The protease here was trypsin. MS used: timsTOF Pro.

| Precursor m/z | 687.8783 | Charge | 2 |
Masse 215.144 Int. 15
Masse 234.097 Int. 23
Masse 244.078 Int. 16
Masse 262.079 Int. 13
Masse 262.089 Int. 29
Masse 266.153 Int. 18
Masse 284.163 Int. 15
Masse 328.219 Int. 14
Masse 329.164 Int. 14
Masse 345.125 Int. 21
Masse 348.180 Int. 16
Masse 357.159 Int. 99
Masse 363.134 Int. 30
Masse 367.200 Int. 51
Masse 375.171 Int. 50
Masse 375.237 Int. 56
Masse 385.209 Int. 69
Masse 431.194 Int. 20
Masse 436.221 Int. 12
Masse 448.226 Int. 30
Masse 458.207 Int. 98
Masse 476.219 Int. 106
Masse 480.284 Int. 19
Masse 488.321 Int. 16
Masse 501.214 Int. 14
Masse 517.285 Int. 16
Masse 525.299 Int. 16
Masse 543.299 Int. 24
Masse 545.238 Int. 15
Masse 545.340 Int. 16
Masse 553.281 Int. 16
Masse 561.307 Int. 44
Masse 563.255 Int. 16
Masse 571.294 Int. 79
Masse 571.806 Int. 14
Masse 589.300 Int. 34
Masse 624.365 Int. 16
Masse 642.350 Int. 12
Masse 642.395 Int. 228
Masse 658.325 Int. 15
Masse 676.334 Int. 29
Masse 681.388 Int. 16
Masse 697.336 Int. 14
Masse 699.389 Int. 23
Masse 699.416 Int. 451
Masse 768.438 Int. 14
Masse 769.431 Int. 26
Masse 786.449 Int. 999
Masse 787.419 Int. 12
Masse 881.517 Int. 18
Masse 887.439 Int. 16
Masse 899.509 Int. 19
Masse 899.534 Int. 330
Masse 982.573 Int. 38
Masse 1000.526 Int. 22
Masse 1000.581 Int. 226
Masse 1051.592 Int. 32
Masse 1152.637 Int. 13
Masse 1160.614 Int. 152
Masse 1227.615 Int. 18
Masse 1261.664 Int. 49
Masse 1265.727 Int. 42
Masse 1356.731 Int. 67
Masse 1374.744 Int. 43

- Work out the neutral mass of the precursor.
  1373.742 Da = 2 × (m/z − 1.00728).

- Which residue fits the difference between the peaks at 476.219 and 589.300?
  Subtraction gives 113.081, which matches the residue mass of leucine or isoleucine (L/I) (113.084).

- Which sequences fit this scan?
  LTC[Carbamidomethyl]TISGPGITVR, probability 99%

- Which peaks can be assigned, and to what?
  TC[Carbamidomethyl]-H2O internal (244.078), TC[Carbamidomethyl] internal (262.089), TC[Carbamidomethyl]T-H2O internal (345.125), b3-H2O (357.159), TC[Carbamidomethyl]T internal (363.134), b3 (375.171), y3 (375.237), a4 (448.226), b4-H2O (458.207), b4 (476.219), y4 (488.321), y5 (545.340), a5 (561.307), b5-H2O (571.294), y11-H2O++ (571.806), b5 (589.300), y6 (642.395), b6-H2O (658.325), b6 (676.334), y7 (699.416), y8-H2O (768.438), y8 (786.449), y9-H2O (881.517), b9 (887.439), y9 (899.534), y10-H2O (982.573), y10 (1000.581), y11 (1160.614), y12 (1261.664), p (1374.744)